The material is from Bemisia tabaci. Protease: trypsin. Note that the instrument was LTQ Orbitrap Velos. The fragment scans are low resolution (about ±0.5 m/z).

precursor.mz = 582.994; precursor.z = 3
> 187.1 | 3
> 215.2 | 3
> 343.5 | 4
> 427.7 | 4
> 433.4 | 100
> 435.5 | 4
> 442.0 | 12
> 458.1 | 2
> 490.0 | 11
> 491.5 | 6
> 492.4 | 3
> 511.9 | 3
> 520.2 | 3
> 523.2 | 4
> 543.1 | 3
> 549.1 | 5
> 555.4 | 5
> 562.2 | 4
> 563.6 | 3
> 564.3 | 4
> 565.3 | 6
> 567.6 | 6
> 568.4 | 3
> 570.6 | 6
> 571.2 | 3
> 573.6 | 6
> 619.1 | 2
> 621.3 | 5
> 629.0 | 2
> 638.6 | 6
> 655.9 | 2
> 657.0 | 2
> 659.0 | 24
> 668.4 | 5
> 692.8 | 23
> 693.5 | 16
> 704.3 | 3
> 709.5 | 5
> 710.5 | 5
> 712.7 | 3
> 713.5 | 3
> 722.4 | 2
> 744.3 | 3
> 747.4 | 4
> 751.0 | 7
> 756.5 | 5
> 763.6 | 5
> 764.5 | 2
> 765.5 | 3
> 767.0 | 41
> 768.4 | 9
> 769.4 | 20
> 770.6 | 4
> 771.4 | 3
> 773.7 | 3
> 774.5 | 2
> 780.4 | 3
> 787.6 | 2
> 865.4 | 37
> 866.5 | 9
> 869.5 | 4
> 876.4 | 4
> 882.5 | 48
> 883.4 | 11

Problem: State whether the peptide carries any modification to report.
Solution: Negative.

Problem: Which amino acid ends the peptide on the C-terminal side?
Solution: The residue is lysine (K).

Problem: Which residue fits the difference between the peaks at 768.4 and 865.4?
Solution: The residue mass of proline (P) is 97.1, which matches the gap of 97.0.

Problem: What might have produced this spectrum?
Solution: TLIKPSELPFYDPVK [near certain, 99%]

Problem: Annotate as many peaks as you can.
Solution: 187.1 (a(2)) | 215.2 (b(2)) | 433.4 (y(7)²⁺) | 442.0 (b(8)²⁺) | 458.1 (y(4)) | 490.0 (y(8)²⁺ or b(9)²⁺) | 621.3 (y(5)) | 767.0 (y(13)²⁺) | 768.4 (y(6)) | 769.4 (b(7)) | 865.4 (y(7)) | 866.5 (y(7)+i) | 882.5 (b(8)) | 883.4 (b(8)+i)

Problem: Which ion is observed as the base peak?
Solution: The peak at m/z 433.4 is assigned to y(7)²⁺, which represents the last 7 residues (PFYDPVK), charge 2+.

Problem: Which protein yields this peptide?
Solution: MICOS complex subunit (BEMITA_LOCUS12286, A0A9P0F8M8), residues 46 to 60.

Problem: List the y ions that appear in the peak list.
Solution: y4, y5, y6, y7 and y13.

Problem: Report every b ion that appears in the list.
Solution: b2, b7 and b8.